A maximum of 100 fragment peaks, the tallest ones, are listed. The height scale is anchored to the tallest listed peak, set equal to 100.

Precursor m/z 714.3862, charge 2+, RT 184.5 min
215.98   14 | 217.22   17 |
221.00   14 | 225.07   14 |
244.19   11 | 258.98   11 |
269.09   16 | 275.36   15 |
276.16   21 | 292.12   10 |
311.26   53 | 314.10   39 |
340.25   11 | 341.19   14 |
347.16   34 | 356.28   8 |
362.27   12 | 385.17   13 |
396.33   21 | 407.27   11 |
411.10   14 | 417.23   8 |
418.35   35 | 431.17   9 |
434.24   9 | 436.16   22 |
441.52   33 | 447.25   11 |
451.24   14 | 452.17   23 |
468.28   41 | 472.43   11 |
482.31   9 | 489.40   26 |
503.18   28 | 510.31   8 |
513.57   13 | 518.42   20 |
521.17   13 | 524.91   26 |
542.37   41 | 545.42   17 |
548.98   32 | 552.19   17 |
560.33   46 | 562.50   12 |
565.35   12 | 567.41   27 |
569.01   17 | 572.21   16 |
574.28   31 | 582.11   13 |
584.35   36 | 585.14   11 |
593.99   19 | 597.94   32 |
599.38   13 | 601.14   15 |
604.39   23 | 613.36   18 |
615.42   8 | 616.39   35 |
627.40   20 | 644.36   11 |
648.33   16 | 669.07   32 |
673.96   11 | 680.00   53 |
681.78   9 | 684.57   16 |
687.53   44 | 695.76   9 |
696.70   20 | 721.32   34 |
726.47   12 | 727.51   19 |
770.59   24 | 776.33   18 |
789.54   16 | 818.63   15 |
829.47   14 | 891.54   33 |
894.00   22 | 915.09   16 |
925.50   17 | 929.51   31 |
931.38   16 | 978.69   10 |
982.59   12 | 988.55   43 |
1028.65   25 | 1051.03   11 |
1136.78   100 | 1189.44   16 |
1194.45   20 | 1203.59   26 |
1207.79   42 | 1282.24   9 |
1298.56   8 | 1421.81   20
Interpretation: GYAPVDVIATFFK (90%)
Modified residues: none | Monoisotopic mass: 1426.7497 Da | Precursor mass error: +5.7 ppm | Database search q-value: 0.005 | Source protein: Replication factor C C-terminal domain family protein (CGC20_33105, A0A3Q8IDA5) | Location: 293-305 | Neutral mass: 1426.758 Da
Fragment assignments: b2 221.00, b3 292.12, y3 441.52, y4 542.37, y10^2 569.01, y5 613.36, y6 726.47, y10 1136.78, y11 1207.79

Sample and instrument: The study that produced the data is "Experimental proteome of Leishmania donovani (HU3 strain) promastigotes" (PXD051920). The biological material was derived from Leishmania donovani. Recorded for this sample: strain: HU3; material: promastigote cells; time: mid-logarithmic growth phase; medium: RPMI with 10% fetal bovine serum and hemin. Digestion protease: trypsin. The mass spectrometer used for acquisition was LTQ Orbitrap Velos. MS2 resolution: low (0.5 m/z tolerance).